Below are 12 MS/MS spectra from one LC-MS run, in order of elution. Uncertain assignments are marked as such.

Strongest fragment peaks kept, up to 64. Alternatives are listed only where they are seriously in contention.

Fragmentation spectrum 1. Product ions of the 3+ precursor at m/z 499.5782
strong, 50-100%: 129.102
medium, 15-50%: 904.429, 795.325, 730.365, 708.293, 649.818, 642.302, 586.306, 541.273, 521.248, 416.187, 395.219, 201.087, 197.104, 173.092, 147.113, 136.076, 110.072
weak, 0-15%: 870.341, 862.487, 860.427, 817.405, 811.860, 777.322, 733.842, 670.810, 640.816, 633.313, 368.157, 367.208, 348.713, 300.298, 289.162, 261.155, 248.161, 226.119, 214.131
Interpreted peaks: 289.162 -> y3 | 395.219 -> y8²⁺ | 541.273 -> y10²⁺ | 642.302 -> y12²⁺ | 214.131 -> b2 | 416.187 -> b4 | 708.293 -> b6 | 795.325 -> b7 | 586.306 -> y6-NH3 | 197.104 -> b2-NH3 | 777.322 -> b7-H2O | 136.076 -> immonium Y
Assignment: GRSDYESVGSR[Methyl]GGR
Confidence in the match: 35%
Other candidates: none in contention

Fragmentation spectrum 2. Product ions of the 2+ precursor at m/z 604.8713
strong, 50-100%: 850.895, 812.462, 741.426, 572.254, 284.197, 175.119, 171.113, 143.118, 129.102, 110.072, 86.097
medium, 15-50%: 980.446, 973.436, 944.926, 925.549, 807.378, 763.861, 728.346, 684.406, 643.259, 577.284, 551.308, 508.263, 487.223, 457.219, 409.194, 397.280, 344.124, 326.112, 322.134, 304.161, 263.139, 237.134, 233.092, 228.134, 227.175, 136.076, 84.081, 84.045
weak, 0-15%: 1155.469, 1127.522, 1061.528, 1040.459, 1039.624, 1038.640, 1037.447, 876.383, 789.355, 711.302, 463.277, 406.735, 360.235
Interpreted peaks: 175.119 -> y1 | 684.406 -> y6 | 812.462 -> y7 | 406.735 -> y7²⁺ | 925.549 -> y8 | 463.277 -> y8²⁺ | 1038.640 -> y9 | 171.113 -> b2 | 284.197 -> b3 | 397.280 -> b4 | 143.118 -> a2 | 84.045 -> immonium Q-NH3 | 86.097 -> immonium L/I
Assignment: LGLIQILADPR
Confidence in the match: 75%
Other candidates: none in contention

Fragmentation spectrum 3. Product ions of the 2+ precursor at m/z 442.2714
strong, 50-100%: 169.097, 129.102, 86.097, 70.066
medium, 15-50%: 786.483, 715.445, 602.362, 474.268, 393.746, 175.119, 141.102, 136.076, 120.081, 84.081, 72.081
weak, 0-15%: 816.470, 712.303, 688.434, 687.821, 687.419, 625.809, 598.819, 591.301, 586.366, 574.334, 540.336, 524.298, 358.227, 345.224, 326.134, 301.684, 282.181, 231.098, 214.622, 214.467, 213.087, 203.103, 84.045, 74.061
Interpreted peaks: 175.119 -> y1 | 345.224 -> y3 | 474.268 -> y4 | 602.362 -> y5 | 301.684 -> y5²⁺ | 715.445 -> y6 | 358.227 -> y6²⁺ | 786.483 -> y7 | 393.746 -> y7²⁺ | 169.097 -> b2 | 282.181 -> b3 | 141.102 -> a2 | 70.066 -> immonium P | 84.045 -> immonium E-H2O | 84.081 -> immonium K-NH3 | 86.097 -> immonium L/I
Assignment: PALKEGLR
Confidence in the match: 99%
Other candidates: none in contention
Intensity explained: 70% | Cleavages seen: 6 of 7 | Taxon: Mus musculus

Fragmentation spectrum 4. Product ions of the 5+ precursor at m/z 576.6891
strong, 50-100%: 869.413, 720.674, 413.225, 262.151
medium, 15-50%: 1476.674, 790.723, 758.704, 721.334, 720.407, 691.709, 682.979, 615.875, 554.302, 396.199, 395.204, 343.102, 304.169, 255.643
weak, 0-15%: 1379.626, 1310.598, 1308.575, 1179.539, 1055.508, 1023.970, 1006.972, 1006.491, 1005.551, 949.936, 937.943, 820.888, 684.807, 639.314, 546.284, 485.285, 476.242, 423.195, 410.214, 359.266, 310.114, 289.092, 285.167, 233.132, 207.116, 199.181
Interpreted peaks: 262.151 -> y2 | 476.242 -> y4 | 546.284 -> y10²⁺ | 639.314 -> y12²⁺ | 820.888 -> y15²⁺ | 869.413 -> y16²⁺ | 937.943 -> y17²⁺ | 1023.970 -> y19²⁺ | 682.979 -> y19³⁺ | 720.674 -> y20³⁺ | 790.723 -> y22³⁺ | 285.167 -> b2 | 413.225 -> b3 | 207.116 -> b3²⁺ | 255.643 -> b4²⁺ | 304.169 -> b5²⁺ | 1005.551 -> b9 | 396.199 -> b3-NH3 | 310.114 -> int(GDH) | 423.195 -> int(LGDH)
Assignment: QRQPPLLGDHPAEYGEGR[Methyl]GFPSVDSR
Confidence in the match: 75%
Other candidates: none in contention

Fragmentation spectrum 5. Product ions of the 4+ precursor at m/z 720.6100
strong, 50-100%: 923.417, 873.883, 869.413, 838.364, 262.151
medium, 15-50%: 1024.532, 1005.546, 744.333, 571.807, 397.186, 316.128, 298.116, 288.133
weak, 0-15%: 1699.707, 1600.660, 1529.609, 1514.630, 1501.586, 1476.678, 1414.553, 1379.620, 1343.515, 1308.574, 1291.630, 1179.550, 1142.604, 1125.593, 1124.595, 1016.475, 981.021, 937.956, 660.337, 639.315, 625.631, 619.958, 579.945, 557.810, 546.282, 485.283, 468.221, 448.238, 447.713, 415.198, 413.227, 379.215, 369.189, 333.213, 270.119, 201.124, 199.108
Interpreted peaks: 262.151 -> y2 | 660.337 -> y6 | 546.282 -> y10²⁺ | 639.315 -> y12²⁺ | 869.413 -> y16²⁺ | 579.945 -> y16³⁺ | 625.631 -> y17³⁺ | 413.227 -> b3 | 1005.546 -> b9 | 1142.604 -> b10 | 571.807 -> b10²⁺ | 1124.595 -> b10-H2O | 1125.593 -> b10-H2O 13C
Assignment: QRQPPLLGDHPAEYGEGR[Methyl]GFPSVDSR
Confidence in the match: 35%
Other candidates: none in contention

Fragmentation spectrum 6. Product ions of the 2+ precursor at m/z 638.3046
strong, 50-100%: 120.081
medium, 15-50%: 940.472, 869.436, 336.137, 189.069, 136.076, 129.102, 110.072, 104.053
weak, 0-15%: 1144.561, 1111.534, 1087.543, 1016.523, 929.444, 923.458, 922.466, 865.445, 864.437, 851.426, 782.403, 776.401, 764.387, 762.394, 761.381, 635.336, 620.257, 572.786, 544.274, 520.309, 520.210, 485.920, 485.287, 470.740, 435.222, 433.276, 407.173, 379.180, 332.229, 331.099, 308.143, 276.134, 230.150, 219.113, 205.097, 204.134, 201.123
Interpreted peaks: 204.134 -> y2 | 332.229 -> y3 | 433.276 -> y4 | 520.309 -> y5 | 635.336 -> y6 | 782.403 -> y7 | 869.436 -> y8 | 435.222 -> y8²⁺ | 940.472 -> y9 | 470.740 -> y9²⁺ | 1087.543 -> y10 | 544.274 -> y10²⁺ | 1144.561 -> y11 | 572.786 -> y11²⁺ | 189.069 -> b2 | 336.137 -> b3 | 407.173 -> b4 | 129.102 -> y1-H2O | 764.387 -> y7-H2O | 851.426 -> y8-H2O | 922.466 -> y9-H2O | 308.143 -> a3 | 379.180 -> a4 | 205.097 -> int(GF) | 219.113 -> int(FA) | 230.150 -> int(TK) | 276.134 -> int(GFA) | 104.053 -> immonium M | 120.081 -> immonium F
Assignment: MGFASFDSTKGK
Confidence in the match: 99%
Other candidates: none in contention
Intensity explained: 86% | Cleavages seen: 10 of 11 | Taxon: Mus musculus

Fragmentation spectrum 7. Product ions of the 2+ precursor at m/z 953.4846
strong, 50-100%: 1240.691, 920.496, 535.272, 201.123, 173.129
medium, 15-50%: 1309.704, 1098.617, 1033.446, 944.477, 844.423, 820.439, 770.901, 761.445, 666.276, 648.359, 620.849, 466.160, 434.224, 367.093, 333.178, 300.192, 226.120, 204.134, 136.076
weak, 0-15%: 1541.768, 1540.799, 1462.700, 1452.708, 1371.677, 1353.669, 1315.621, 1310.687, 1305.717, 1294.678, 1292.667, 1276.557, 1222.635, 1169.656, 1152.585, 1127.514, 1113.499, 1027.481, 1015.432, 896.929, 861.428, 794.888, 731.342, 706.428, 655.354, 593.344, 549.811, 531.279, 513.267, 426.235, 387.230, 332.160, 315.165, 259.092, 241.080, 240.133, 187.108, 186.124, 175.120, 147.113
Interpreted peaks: 147.113 -> y1 | 204.134 -> y2 | 333.178 -> y3 | 434.224 -> y4 | 535.272 -> y5 | 648.359 -> y6 | 761.445 -> y7 | 1098.617 -> y10 | 549.811 -> y10²⁺ | 1169.656 -> y11 | 1240.691 -> y12 | 620.849 -> y12²⁺ | 201.123 -> b2 | 300.192 -> b3 | 531.279 -> b6 | 666.276 -> b7 | 186.124 -> y2-H2O | 187.108 -> y2-NH3 | 315.165 -> y3-H2O | 794.888 -> y16-H2O²⁺ | 844.423 -> y17-H2O²⁺ | 426.235 -> b5-H2O | 513.267 -> b6-H2O | 1127.514 -> b12-H2O | 173.129 -> a2 | 944.477 -> precursor-H2O²⁺ | 367.093 -> int(SGSC[Dioxidation])
Assignment: TVVSGSC[Dioxidation]AAHSLLITTEGK
Confidence in the match: 90%
Other candidates: none in contention
Intensity explained: 59% | Cleavages seen: 13 of 18 | Taxon: Mus musculus

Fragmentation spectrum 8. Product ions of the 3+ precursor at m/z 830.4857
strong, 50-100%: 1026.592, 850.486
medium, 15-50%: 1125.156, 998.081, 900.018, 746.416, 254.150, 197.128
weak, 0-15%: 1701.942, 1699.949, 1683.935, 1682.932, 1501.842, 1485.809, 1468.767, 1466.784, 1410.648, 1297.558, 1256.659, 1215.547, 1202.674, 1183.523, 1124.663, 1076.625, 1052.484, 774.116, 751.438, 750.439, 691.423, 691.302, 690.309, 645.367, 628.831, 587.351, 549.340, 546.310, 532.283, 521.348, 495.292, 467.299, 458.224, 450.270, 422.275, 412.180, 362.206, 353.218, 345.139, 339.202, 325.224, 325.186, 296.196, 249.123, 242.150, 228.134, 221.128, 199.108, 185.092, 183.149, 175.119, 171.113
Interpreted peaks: 175.119 -> y1 | 546.310 -> y10²⁺ | 751.438 -> y14²⁺ | 850.486 -> y16²⁺ | 900.018 -> y17²⁺ | 998.081 -> y19²⁺ | 1026.592 -> y20²⁺ | 171.113 -> b2 | 242.150 -> b3 | 339.202 -> b4 | 495.292 -> b6 | 1683.935 -> b18 | 1682.932 -> y16-NH3 | 467.299 -> a6 | 197.128 -> int(PV) | 199.108 -> int(PT) | 254.150 -> int(PVG) | 296.196 -> int(PVV) | 325.186 -> int(APVG) | 353.218 -> int(VGPV) | 450.270 -> int(PVGPV) | 549.340 -> int(PVGPVV)
Assignment: VAAPVGPVVPTPTVLPMGAPVPR[Methyl]PR
Confidence in the match: 35%
Other candidates: none in contention

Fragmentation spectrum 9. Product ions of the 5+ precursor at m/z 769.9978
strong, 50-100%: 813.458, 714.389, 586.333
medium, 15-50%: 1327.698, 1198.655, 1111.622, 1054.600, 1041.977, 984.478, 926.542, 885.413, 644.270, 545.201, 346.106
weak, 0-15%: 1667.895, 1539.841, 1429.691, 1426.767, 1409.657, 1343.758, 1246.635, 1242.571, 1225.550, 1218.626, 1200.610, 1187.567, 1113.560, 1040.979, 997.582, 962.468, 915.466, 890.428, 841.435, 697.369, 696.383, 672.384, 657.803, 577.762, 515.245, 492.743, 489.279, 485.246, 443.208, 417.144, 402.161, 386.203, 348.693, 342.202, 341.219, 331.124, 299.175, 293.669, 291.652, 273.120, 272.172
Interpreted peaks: 272.172 -> y2 | 1343.758 -> y12 | 672.384 -> y12²⁺ | 485.246 -> b4 | 291.652 -> b5²⁺ | 915.466 -> b8 | 1200.610 -> b11 | 1429.691 -> b14 | 841.435 -> b7-NH3
Assignment: RAEQPLYGLDGSAAKEASEEQSALPTLMSVMLAKPR at M+1
Confidence in the match: 60%
Other candidates: none in contention

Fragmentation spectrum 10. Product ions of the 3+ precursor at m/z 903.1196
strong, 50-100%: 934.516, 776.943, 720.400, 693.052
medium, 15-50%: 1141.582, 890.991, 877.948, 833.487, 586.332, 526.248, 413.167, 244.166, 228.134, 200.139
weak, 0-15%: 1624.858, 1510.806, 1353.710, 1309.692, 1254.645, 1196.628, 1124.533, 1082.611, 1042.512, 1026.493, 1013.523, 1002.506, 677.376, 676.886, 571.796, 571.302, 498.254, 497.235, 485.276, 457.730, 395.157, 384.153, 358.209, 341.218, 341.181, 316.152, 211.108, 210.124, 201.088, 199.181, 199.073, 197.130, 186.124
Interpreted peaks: 244.166 -> y2 | 358.209 -> y3 | 201.088 -> b2 | 571.302 -> b10²⁺ | 1624.858 -> b14 | 1002.506 -> b17²⁺ | 341.181 -> y3-NH3
Assignment: AERQQLSLQSELQIYESLCENPK at M+1
Confidence in the match: 65%
Other candidates: QVPRVSDDVYRNHVAGQMLHGGGSK (prob. 10%)

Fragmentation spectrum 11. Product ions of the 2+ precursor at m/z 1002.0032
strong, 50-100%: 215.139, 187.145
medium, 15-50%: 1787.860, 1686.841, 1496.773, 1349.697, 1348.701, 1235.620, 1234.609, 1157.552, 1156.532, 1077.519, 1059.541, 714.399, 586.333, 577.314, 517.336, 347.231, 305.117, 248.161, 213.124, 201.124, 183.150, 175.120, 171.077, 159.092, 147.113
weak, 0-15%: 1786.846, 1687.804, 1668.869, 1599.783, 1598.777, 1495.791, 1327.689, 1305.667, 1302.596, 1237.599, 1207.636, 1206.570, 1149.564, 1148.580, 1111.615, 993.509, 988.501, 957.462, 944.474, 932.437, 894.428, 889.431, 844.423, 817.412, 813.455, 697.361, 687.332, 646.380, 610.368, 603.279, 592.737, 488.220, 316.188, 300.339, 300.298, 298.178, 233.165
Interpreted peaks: 147.113 -> y1 | 248.161 -> y2 | 347.231 -> y3 | 517.336 -> y5 | 646.380 -> y6 | 1349.697 -> y13 | 1496.773 -> y14 | 1599.783 -> y15 | 1686.841 -> y16 | 1787.860 -> y17 | 894.428 -> y17²⁺ | 215.139 -> b2 | 316.188 -> b3 | 298.178 -> b3-H2O | 488.220 -> b5-H2O | 187.145 -> a2
Assignment: TLTSCFLSCVVCVEGIVTK at M+1
Confidence in the match: 90%
Other candidates: none in contention
Intensity explained: 38% | Cleavages seen: 10 of 18 | Taxon: Mus musculus

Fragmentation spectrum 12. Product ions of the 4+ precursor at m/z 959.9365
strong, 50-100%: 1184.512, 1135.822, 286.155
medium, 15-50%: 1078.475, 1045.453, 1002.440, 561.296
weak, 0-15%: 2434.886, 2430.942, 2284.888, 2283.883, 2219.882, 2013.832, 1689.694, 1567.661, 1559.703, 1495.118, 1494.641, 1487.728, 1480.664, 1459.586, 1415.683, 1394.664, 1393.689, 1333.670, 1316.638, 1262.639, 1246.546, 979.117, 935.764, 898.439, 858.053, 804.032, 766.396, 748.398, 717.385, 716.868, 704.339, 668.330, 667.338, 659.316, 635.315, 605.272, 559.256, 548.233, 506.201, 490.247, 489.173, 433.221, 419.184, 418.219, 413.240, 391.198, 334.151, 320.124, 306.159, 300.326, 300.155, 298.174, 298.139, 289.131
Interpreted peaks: 418.219 -> y3 | 561.296 -> y9²⁺ | 1333.670 -> y11 | 667.338 -> y11²⁺ | 716.868 -> y12²⁺ | 766.396 -> y13²⁺ | 1184.512 -> y31³⁺ | 1246.546 -> y32³⁺ | 286.155 -> b2 | 433.221 -> b3 | 490.247 -> b4 | 605.272 -> b5 | 704.339 -> b6 | 1567.661 -> b28²⁺ | 1316.638 -> y11-NH3 | 1415.683 -> y12-NH3 | 320.124 -> int(FGD) | 506.201 -> int(WFGD)
Assignment: VWFGDVE[Dehydrated]AETMYRCGESM[Oxidation]LCVVPDISAFREGWR
Confidence in the match: 10%
Other candidates: VWFGDVEAE[Dehydrated]TM[Oxidation]YRCGESMLCVVPDISAFREGWR (prob. 5%); VWFGDVEAETM[Oxidation]YRCGE[Dehydrated]SMLCVVPDISAFREGWR (prob. 5%); VWFGDVE[Dehydrated]AETM[Oxidation]YRCGESMLCVVPDISAFREGWR (prob. 5%)

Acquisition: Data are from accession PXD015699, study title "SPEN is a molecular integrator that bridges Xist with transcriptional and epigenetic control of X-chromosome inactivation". Sample: Mus musculus. Recorded for this sample: material: nuclear extract; extract: GFP-trap immunoprecipitate. Digestion protease: trypsin. Fragmentation was carried out by HCD, with Q Exactive HF-X as the instrument.